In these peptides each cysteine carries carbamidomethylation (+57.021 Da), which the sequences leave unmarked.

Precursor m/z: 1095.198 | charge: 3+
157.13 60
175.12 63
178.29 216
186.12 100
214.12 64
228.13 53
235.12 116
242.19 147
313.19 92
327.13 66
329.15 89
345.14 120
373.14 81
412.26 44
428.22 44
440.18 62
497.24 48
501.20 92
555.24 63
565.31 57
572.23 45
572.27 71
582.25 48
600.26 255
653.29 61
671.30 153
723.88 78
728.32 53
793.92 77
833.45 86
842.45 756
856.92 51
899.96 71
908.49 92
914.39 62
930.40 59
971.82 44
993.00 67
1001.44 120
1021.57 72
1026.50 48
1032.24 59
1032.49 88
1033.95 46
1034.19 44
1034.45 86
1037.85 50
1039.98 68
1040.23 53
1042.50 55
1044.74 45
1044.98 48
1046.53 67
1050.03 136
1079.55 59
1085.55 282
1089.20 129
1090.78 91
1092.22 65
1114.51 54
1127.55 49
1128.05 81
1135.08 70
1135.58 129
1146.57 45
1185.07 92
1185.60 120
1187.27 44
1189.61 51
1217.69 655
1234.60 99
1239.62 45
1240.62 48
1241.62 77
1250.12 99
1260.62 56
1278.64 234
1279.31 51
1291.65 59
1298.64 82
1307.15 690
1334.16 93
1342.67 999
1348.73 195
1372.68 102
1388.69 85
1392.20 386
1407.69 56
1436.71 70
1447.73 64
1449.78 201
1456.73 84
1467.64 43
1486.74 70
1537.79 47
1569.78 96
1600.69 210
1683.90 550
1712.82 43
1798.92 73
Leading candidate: no reliable match

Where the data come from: Species sampled: Escherichia coli. Whole-cell cross-linking of E. coli, RpoB pull-down, digestion, peptide size-exclusion chromatography fractionation; LC-MS/MS on Orbitrap Fusion Lumos. The sample: fraction: peptide SEC fraction 5. Digested with trypsin. The measurements used Orbitrap Fusion Lumos as the mass spectrometer and HCD for fragmentation.